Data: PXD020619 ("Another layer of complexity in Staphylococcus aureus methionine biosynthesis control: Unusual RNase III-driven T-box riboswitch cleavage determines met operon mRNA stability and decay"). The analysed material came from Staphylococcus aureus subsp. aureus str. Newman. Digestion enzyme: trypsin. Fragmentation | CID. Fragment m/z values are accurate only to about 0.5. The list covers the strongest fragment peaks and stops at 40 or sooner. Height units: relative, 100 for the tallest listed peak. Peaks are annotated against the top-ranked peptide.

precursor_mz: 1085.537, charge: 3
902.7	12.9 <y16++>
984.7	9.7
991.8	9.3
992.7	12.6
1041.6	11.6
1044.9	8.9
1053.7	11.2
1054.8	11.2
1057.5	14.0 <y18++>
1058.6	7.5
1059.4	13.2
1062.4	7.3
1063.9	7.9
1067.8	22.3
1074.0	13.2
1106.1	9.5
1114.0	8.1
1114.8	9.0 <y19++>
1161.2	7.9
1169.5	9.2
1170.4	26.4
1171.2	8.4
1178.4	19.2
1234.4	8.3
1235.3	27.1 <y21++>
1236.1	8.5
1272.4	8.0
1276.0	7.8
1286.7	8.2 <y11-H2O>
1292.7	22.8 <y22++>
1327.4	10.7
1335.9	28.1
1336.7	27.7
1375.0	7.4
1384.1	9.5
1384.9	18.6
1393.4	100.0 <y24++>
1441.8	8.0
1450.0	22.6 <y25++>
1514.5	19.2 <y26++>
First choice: LNEINSDIQNM[Oxidation]YAENQGLLETDK[Label:13C(6)15N(2)]TIIDK[Label:13C(6)15N(2)] (likely, 70%) / INEINSDIQNM[Oxidation]YAENQGLLETDK[Label:13C(6)15N(2)]TIIDK[Label:13C(6)15N(2)] (unlikely, 20%)
The sequence fits with Ile and with Leu.
Measured neutral mass: 3253.589 Da